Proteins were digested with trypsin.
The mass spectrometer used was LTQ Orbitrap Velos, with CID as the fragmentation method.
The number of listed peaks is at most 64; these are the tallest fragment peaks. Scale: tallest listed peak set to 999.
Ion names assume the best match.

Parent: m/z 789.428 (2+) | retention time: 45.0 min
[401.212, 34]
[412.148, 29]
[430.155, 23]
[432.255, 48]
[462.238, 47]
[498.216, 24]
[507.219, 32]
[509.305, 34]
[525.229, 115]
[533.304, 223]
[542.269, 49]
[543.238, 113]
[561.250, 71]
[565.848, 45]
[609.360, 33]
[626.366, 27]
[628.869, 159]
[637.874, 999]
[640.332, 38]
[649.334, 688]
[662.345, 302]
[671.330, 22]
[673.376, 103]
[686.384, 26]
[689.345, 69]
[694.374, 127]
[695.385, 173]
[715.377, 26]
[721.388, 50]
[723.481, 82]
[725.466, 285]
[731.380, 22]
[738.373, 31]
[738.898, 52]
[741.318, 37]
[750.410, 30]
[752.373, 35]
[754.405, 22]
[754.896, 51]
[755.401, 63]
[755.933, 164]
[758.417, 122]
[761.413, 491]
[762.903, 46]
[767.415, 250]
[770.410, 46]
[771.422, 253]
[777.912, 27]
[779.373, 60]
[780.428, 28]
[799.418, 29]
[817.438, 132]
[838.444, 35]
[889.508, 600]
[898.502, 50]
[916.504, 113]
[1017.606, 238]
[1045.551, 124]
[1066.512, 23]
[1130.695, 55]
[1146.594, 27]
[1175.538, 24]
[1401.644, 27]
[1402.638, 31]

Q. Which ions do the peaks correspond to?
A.
mz,ion
432.255,y4
533.304,y5 +T
662.345,y6 +E
761.413,y7 +V
889.508,y8 +K
1017.606,y9 +K
509.305,y9 2+
1130.695,y10 +L
565.848,y10 2+
609.360,y11 2+ +S
637.874,y12 2+ +G
695.385,y13 2+ +D
738.898,y14 2+ +S
561.250,b6
689.345,b7 +K
817.438,b8 +K
916.504,b9 +V
1045.551,b10 +E
1146.594,b11 +T
628.869,y12-H2O 2+
686.384,y13-H2O 2+
430.155,b5-H2O
543.238,b6-H2O
671.330,b7-H2O
898.502,b9-H2O
780.428,prec-H2O 2+

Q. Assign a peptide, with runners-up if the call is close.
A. TSDGSLKKVETTVGR (prob. 99%)